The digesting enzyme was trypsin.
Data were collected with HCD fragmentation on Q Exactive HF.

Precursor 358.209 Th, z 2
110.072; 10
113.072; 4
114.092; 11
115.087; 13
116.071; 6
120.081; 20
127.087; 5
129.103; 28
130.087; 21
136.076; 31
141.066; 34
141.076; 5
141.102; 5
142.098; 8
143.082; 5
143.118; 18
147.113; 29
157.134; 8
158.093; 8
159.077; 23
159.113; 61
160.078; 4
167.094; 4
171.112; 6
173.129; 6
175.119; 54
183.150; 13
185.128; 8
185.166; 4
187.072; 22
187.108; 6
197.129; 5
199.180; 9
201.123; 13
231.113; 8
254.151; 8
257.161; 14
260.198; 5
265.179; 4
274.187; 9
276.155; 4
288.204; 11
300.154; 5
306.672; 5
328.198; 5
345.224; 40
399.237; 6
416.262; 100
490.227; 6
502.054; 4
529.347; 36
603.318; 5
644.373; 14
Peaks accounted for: 143.118 [internal GL-CO], 157.134 [internal LA-CO], 158.093 [y1-NH3], 159.077 [a2], 171.112 [internal GL], 175.119 [y1], 185.128 [internal LA], 187.072 [b2], 265.179 [y5++], 288.204 [y2], 300.154 [b3], 328.198 [y3-NH3], 345.224 [y3], 399.237 [y4-NH3], 416.262 [y4], 529.347 [y5], 644.373 [y6]
Sequence: ADLAGLR - 95%; else ADLAGIR - 5%
Calculated monoisotopic mass: 714.4024 Da | Share of listed intensity explained: 46% | Bond coverage: 6 of 6 | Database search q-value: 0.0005 | Precursor neutral mass: 714.403 Da | Order taken from the database: none